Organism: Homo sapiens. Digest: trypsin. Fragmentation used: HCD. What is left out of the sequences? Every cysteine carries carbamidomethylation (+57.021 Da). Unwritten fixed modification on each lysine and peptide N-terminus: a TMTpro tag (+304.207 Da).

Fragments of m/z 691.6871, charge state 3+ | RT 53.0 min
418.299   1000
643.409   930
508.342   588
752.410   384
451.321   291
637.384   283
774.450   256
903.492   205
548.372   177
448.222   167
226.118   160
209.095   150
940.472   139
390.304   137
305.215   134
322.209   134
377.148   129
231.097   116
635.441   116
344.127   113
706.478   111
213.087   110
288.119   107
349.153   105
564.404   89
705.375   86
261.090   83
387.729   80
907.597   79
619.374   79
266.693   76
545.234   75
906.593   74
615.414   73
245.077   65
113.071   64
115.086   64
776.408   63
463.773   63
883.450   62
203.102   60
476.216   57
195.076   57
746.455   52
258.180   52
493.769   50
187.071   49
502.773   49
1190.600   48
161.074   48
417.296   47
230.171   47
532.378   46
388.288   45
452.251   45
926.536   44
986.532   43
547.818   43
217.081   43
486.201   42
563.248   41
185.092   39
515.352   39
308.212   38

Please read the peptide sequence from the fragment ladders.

The precursor is at m/z 691.6871, its charge is 3+, and its neutral mass is 2072.039 Da.

y series, reading in from the C-terminus, initial value water plus a proton (19.018):
y1 451.321: +432.303 = K(+304.21)
y2 508.342: +57.021 = G
y3 637.384: +129.042 = E
y4 752.410: +115.026 = D
y5 883.450: +131.040 = M
y6 940.472: +57.022 = G
Gap between the last y ion and the whole peptide (MH+): 1132.57 = a gap that this step does not resolve

b series read N-terminus first; origin at a proton (1.007):
b1 418.299: +417.292 = L/I with the terminal +304.21
b2 515.352: +97.053 = P
b3 643.409: +128.057 = Q
b4 774.450: +131.041 = M
b5 903.492: +129.042 = E
b(n) 1190.600: +287.108 = possibly T + W (order not shown)

Joining the ladders at b 903.492 and y 940.472: 230.09 = possibly E + T, or M + V (order not shown)

Putting the steps together: LPQME<230.09>GMDEGK. This is not a full sequence. L stands for leucine or isoleucine, which have the same mass.

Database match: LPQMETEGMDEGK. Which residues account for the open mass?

TE weighs 230.090, for the gap of 230.09.
Its calculated mass is 2072.042 Da, and the precursor gives 2072.039.

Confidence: high
Ion assignments:
* 418.30 = b1
* 643.41 = b3
* 508.34 = y2
* 752.41 = y4
* 451.32 = y1
* 637.38 = y3
* 774.45 = b4
* 903.49 = b5
* 226.12 = int. PQ
* 940.47 = y6
* 390.30 = a1
* 305.22 = whole tag
* 231.10 = int. ET
* 213.09 = int. ET-H2O
* 288.12 = int. TEG
* 261.09 = int. ME
* 619.37 = y3-H2O
* 615.41 = a3
* 245.08 = int. DE
* 883.45 = y5
* 203.10 = int. ET-CO
* 746.46 = a4
* 187.07 = int. EG
* 1190.60 = b8
* 986.53 = b6-H2O
* 217.08 = int. DE-CO
* 486.20 = int. PQME
* 515.35 = b2